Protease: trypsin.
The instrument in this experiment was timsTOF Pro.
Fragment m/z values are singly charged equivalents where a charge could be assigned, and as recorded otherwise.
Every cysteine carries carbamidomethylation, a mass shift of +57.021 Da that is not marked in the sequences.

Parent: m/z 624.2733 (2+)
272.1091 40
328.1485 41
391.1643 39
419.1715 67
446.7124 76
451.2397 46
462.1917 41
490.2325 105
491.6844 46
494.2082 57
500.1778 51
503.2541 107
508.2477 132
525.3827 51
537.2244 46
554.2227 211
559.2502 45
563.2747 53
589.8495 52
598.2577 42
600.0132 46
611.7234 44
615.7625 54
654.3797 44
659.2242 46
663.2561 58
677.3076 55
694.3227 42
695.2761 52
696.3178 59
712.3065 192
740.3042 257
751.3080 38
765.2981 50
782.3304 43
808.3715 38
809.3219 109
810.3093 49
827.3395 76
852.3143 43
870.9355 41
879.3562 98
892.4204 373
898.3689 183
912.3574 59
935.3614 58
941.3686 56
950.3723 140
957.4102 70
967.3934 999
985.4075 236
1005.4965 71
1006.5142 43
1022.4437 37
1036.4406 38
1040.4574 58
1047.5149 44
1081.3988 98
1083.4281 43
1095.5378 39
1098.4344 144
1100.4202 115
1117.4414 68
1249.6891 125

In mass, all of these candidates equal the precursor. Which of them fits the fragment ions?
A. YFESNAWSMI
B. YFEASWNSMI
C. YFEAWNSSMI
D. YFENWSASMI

Candidate D.

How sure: 99%
Ion assignments: internal FEN = 391.16, y5-H2O = 490.23, y5 = 508.25, b4 = 554.22, parent-NH3++ = 615.76, y6 = 694.32, a5 = 712.31, b5 = 740.30, y7 = 808.37, b6-H2O = 809.32, b6-NH3 = 810.31, b6 = 827.34, b7 = 898.37, a8 = 957.41, b8-H2O = 967.39, b8 = 985.41, b9-H2O = 1098.43